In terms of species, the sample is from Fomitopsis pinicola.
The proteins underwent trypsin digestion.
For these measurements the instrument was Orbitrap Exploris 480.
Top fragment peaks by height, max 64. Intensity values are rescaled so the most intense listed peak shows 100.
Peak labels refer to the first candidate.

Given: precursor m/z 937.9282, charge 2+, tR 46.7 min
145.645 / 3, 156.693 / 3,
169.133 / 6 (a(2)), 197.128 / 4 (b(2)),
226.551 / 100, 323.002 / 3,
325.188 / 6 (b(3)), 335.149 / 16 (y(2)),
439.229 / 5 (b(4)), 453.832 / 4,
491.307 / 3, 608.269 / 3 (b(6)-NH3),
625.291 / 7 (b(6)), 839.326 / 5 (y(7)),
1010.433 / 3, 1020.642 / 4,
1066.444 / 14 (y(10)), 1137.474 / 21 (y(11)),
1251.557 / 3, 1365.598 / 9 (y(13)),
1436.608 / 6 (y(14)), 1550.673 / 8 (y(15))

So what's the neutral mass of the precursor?
The calculation (m/z − 1.00728) × 2 returns 1873.842 Da.

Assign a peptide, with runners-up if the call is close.
PVQNADIAGGIC(cam)SAADC(cam)R
Conf.: 0.99

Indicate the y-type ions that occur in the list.
y2, y7, y10, y11, y13, y14 and y15.

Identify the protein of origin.
phosphatidylserine decarboxylase (FOMPIDRAFT_140862, S8F1Y4, Fomitopsis schrenkii), residues 132 to 149.

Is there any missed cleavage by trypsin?
None.

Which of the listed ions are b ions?
b2, b3, b4 and b6.